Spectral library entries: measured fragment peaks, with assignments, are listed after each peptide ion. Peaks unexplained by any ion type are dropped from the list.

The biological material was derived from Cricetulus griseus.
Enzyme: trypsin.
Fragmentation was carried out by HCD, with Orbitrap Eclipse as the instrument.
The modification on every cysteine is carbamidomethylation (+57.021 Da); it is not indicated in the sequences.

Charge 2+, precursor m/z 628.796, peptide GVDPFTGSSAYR
136.075 / 80% <Imm-Y>
157.097 / 32% <b2>
175.119 / 41% <y1>
484.231 / 43% <y9-H2O++>
493.240 / 69% <y9++>
640.302 / 83% <y6>
741.353 / 100% <y7>
888.417 / 57% <y8>
How sure: very strong